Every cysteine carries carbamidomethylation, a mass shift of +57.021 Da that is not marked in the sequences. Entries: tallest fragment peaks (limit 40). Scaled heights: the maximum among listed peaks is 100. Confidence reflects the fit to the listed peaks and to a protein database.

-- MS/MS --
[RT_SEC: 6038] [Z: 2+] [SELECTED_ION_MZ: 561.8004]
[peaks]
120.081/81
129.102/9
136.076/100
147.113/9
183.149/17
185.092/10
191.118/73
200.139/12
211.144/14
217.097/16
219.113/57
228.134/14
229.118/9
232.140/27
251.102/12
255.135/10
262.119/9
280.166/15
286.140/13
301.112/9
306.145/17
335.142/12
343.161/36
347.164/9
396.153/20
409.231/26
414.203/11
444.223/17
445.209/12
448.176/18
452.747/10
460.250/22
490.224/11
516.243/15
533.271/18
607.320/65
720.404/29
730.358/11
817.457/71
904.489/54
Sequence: AFSPLFLDGR - 0.65; else AFSPLFIDGR - 0.35
The sequence fits with Ile and with Leu.
Precursor neutral mass: 1121.586 Da
Ions assigned, taking the likeliest candidate:
120.081 imm(F)
191.118 a2
817.457 y7
607.320 y5
219.113 b2
904.489 y8
720.404 y6
232.140 y2
409.231 y7^2
460.250 y4
306.145 b3
183.149 int. PL-CO
211.144 int. PL
286.140 int. LDG
452.747 y8^2
185.092 int. SP
229.118 int. LD
347.164 y3

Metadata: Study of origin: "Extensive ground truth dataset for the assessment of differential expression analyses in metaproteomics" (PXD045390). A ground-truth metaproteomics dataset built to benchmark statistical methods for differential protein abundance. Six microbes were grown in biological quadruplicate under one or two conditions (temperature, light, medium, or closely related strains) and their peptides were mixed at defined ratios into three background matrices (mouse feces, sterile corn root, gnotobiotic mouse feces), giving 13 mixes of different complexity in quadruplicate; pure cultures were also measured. Enzyme: trypsin. Which instrument and fragmentation? Orbitrap Exploris 480 and HCD.